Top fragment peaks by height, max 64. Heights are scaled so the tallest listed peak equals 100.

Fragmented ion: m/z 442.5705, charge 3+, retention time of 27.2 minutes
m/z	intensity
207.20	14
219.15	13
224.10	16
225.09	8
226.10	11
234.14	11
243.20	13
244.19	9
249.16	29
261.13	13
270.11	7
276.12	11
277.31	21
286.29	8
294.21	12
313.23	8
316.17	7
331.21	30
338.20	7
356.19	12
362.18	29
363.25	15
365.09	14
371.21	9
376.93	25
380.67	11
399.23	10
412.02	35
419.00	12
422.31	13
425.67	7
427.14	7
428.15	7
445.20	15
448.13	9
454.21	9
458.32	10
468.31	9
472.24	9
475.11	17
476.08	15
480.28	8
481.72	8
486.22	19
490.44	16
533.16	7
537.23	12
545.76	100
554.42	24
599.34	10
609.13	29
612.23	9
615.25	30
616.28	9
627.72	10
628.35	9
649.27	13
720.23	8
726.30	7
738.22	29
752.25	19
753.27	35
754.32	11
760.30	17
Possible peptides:
1. AFQNLHGINPSK: 0.99
Monoisotopic mass: 1324.6888 Da
Matched intensity: 33%
Backbone bonds with an ion: 8 of 11
Protein: Uncharacterized HTH-type transcriptional regulator YdeE (ydeE, P96662)
Measured neutral mass: 1324.690 Da
Ion assignments: 234.14 (y2); 331.21 (y3); 445.20 (y4); 615.25 (y6); 752.25 (y7); 376.93 (y7^2+); 490.44 (y9^2+); 554.42 (y10^2+); 627.72 (y11^2+); 219.15 (b2); 356.19 (b6^2+); 313.23 (y3-18); 427.14 (y4-18); 545.76 (y10-17^2+ or y10-18^2+); 616.28 (y6 13C)

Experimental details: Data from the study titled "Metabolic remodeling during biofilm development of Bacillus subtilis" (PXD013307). The sample was prepared from Bacillus subtilis subsp. subtilis NCIB 3610 = ATCC 6051 = DSM 10. Sample details: strain: NCIB 3610; material: pellicle biofilm cells; time: 32 h. Proteolysis: trypsin. Fragmented by HCD. Fragment tolerance: 0.5 m/z.